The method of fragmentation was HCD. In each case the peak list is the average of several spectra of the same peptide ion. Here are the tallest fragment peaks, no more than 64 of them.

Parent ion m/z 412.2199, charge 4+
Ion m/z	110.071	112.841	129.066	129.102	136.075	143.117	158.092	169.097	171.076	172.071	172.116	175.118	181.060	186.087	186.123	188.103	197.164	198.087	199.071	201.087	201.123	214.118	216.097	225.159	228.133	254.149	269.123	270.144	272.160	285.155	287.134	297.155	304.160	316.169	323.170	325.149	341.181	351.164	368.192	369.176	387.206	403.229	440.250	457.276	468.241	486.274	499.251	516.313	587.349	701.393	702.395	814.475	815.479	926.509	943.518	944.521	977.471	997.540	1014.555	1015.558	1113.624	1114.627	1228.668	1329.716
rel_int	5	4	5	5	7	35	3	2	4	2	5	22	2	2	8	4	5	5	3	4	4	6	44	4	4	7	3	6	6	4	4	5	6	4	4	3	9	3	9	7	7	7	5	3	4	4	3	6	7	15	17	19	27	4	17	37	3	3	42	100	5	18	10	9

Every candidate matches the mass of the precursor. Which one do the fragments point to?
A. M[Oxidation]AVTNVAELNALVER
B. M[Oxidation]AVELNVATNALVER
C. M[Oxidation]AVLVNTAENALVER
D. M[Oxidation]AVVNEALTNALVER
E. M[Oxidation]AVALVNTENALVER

M[Oxidation]AVTNVAELNALVER, candidate A.

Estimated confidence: very high, 99%
Peak annotations: 158.092 -> y1-17 | 175.118 -> y1 | 254.149 -> b3-64 | 272.160 -> internal AVT | 285.155 -> internal NVA | 287.134 -> y2-17 | 304.160 -> y2 | 403.229 -> y3 | 516.313 -> y4 | 587.349 -> y5 | 701.393 -> y6 | 814.475 -> y7 | 943.518 -> y8 | 1014.555 -> y9 | 1113.624 -> y10